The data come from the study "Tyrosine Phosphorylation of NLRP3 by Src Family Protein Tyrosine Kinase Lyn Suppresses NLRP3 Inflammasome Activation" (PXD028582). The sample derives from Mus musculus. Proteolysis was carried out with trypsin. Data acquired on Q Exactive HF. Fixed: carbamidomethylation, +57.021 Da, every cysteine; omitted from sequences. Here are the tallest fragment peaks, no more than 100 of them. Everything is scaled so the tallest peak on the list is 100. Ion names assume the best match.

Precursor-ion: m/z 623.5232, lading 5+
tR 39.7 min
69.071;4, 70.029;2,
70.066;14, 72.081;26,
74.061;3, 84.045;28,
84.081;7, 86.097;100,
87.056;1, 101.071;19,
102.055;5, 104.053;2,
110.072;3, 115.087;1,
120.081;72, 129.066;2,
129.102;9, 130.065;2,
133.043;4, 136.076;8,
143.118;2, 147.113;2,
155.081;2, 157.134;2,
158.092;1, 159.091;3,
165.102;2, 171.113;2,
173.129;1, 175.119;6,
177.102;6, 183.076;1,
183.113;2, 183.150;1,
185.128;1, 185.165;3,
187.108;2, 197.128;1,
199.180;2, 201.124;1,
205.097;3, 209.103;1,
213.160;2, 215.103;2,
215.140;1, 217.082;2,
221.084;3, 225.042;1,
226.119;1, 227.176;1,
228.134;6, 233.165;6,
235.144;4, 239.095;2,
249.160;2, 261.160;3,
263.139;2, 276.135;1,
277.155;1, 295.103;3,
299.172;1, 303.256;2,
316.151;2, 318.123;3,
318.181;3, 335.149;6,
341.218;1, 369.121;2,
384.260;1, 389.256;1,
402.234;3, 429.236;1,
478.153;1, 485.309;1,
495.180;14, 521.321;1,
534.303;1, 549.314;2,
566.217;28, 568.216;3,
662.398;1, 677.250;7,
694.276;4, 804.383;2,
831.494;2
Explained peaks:
mz,ion
175.119,y1+ +R
335.149,y2+ +C
495.180,y3+ +C
566.217,y4+ +A
694.276,y5+ +Q
129.066,b2+ +AG
228.134,b3+ +V
341.218,b4+ +L
549.314,b6+ +AH
662.398,b7+ +L
158.092,y1-NH3+
318.123,y2-NH3+
478.153,y3-NH3+
677.250,y5-NH3+
101.071,a2+
521.321,a6+
143.118,IG-CO internal
157.134,LA-CO internal
171.113,IG internal
177.102,GF-CO internal
185.128,LA internal
185.165,VL-CO internal
187.108,DV-CO internal
197.128,IT-H2O internal
199.180,II-CO internal
205.097,GF internal
209.103,AH internal
213.160,VL internal
215.103,DV internal
215.140,IT internal
217.082,TD internal
227.176,II internal
276.135,FQ internal
316.151,TDV internal
318.181,IGF internal
429.236,ITDV internal
72.081,immonium V
74.061,immonium T
84.045,immonium E-H2O
84.081,immonium K-NH3
86.097,immonium L/I
102.055,immonium E
110.072,immonium H
120.081,immonium F
133.043,immonium C(cam)
First choice: AGVLAHLEEERDLKITDVIIGFQACCR 0.90
Modified residues: only the fixed ones
Elemental formula: C134H221N39O42S2
Theoretical neutral mass: 3112.5798 Da
Precursor mass error: -0.1 ppm
Backbone bonds with an ion: 10 of 26
Protein match: Myosin-9 (Myh9, Q8VDD5)
Protein positions: 765-791
Species: Mus musculus
Stretches of unproven order: A1-G2, A5-H6, E8-F22